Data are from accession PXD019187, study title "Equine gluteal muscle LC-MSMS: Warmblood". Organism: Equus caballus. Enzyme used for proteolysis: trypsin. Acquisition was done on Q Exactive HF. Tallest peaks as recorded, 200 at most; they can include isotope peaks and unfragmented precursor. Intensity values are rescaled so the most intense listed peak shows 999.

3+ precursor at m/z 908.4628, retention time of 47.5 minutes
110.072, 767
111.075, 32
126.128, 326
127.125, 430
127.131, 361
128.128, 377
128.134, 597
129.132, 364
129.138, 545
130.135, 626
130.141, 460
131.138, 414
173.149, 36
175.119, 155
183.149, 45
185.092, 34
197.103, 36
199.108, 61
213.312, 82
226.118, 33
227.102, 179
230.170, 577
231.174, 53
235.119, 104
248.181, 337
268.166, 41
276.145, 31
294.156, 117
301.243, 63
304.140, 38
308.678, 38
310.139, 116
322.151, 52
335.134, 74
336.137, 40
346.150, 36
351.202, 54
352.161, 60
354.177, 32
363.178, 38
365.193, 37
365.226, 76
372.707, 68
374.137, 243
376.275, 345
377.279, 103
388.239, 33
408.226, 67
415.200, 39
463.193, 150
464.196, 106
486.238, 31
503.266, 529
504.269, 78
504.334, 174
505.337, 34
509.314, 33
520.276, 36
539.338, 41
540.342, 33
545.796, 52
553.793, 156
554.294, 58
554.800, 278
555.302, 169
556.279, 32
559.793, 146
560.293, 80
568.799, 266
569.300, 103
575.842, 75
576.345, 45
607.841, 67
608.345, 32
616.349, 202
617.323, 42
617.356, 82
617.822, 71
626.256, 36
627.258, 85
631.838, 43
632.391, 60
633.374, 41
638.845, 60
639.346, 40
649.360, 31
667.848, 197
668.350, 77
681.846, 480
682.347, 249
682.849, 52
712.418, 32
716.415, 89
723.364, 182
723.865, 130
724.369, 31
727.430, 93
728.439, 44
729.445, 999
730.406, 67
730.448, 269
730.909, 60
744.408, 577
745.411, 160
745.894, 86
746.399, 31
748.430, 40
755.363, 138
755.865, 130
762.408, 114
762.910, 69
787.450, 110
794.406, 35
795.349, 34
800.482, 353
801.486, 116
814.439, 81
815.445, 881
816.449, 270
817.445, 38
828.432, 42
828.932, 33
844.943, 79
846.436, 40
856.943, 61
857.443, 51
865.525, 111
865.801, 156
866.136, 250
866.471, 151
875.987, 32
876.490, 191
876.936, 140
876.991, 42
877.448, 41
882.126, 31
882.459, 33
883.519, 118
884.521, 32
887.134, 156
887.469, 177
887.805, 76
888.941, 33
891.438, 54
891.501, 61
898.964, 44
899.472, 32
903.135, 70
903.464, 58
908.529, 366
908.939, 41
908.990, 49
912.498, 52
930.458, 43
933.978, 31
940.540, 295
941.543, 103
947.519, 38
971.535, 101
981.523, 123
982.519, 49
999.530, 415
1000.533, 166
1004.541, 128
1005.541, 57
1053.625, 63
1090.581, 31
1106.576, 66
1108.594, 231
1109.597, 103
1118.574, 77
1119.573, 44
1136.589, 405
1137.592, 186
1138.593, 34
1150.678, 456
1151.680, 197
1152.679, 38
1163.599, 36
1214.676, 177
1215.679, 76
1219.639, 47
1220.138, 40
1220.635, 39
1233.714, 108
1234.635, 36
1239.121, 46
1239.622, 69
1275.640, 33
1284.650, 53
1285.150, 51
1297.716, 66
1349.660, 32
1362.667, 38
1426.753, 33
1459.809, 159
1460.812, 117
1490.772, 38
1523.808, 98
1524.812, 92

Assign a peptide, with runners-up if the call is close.
* [+229.1629]-GTDLQAPSHPEM[+15.9949]PLGM[+15.9949]APQQK[+229.1629] 0.99

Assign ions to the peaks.
- 110.072: immonium H
- 111.075: immonium H 13C
- 126.128: tag reporter
- 127.125: tag reporter
- 127.131: tag reporter
- 128.128: tag reporter
- 128.134: tag reporter
- 129.132: tag reporter
- 129.138: tag reporter
- 130.135: tag reporter
- 130.141: tag reporter
- 131.138: tag reporter
- 185.092: int. PS
- 199.108: int. PE-CO
- 226.118: int. PQ
- 227.102: int. PE
- 230.170: intact tag
- 231.174: intact tag 13C
- 235.119: int. HP
- 268.166: int. PLG
- 304.140: int. PSH-H2O
- 322.151: int. PSH
- 354.177: int. PQQ
- 365.226: y4++
- 374.137: int. PEM[+15.9949]
- 376.275: y1
- 377.279: y1 13C
- 388.239: b2
- 415.200: int. M[+15.9949]PLG
- 486.238: int. PLGM[+15.9949]A
- 503.266: b3
- 504.269: b3 13C
- 504.334: y2
- 505.337: y2 13C
- 559.793: b9-H2O++
- 560.293: b9-H2O++ 13C
- 568.799: b9++
- 569.300: b9++ 13C
- 575.842: y9-CH4SO++
- 576.345: y9-CH4SO++ 13C
- 607.841: y9++
- 608.345: y9++ 13C
- 616.349: b4
- 617.323: b10++
- 617.356: b4 13C
- 632.391: y3
- 681.846: b11++
- 682.347: b11++ 13C
- 682.849: b11++ 13C2
- 712.418: y4-NH3
- 716.415: a5
- 729.445: y4
- 730.448: y4 13C
- 744.408: b5
- 745.411: b5 13C
- 755.363: b12++
- 755.865: b12++ 13C
- 762.408: y12-CH4SO++
- 762.910: y12-CH4SO++ 13C
- 787.450: a6
- 794.406: y12++
- 800.482: y5
- 801.486: y5 13C
- 815.445: b6
- 816.449: b6 13C
- 817.445: b6 13C2
- 883.519: y6-CH4SO
- 884.521: y6-CH4SO 13C
- 887.134: parent-CH4SO+++
- 887.469: parent-CH4SO+++ 13C
- 887.805: parent-CH4SO+++ 13C2
- 888.941: b15++
- 912.498: b7
- 940.540: y7-CH4SO
- 941.543: y7-CH4SO 13C
- 947.519: y6
- 971.535: a8
- 981.523: b8-H2O
- 982.519: b8-H2O 13C
- 999.530: b8
- 1000.533: b8 13C
- 1004.541: y7
- 1005.541: y7 13C
- 1053.625: y8-CH4SO
- 1108.594: a9
- 1109.597: a9 13C
- 1118.574: b9-H2O
- 1119.573: b9-H2O 13C
- 1136.589: b9
- 1137.592: b9 13C
- 1138.593: b9 13C2
- 1150.678: y9-CH4SO
- 1151.680: y9-CH4SO 13C
- 1152.679: y9-CH4SO 13C2
- 1214.676: y9
- 1215.679: y9 13C
- 1297.716: y10-CH4SO
- 1426.753: y11-CH4SO
- 1523.808: y12-CH4SO
- 1524.812: y12-CH4SO 13C

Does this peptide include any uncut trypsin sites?
The peptide contains none.

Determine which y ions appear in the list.
y1, y2, y3, y4, y5, y6, y7, y9 and y12.

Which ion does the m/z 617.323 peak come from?
What appears at m/z 617.323 is b10++, namely the first 10 residues (GTDLQAPSHP), charge 2+.